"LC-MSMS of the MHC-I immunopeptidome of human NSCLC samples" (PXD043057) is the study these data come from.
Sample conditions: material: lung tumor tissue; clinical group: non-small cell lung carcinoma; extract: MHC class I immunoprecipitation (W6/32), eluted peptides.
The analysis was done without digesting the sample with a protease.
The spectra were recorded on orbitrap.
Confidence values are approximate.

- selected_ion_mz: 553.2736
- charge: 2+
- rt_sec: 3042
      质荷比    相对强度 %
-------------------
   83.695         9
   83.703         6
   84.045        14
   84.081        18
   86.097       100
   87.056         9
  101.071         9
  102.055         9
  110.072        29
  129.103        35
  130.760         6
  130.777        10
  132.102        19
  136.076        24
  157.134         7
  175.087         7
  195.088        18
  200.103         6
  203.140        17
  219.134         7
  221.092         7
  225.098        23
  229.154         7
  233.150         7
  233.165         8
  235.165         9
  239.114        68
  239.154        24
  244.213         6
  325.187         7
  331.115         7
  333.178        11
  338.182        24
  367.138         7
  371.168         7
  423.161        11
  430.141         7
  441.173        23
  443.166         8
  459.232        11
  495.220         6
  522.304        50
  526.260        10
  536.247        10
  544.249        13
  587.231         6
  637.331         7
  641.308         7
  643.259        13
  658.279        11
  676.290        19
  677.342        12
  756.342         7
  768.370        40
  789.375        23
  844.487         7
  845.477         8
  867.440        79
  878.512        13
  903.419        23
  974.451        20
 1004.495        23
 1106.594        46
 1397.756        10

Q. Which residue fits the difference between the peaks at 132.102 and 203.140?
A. The step is 71.038; alanine (A) has residue mass 71.037 and matches it.

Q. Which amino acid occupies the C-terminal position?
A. L/I (leucine or isoleucine).

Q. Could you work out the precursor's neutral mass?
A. M = (m/z − 1.00728) × 2 = 1104.533 Da.

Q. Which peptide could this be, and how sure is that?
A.
* THVMDYRAL	good

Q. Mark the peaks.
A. imm L/I at 86.097, imm H at 110.072, y1 at 132.102, imm Y at 136.076, y2 at 203.140, b2 at 239.114, b3 at 338.182, y4 at 522.304, y5 at 637.331, y6 at 768.370, y7 at 867.440, b7 at 903.419, b8 at 974.451, y8 at 1004.495

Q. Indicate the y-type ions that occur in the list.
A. y1, y2, y4, y5, y6, y7 and y8.

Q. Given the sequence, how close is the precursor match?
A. The mass error is -5.4 ppm, as the calculated m/z is 553.2766.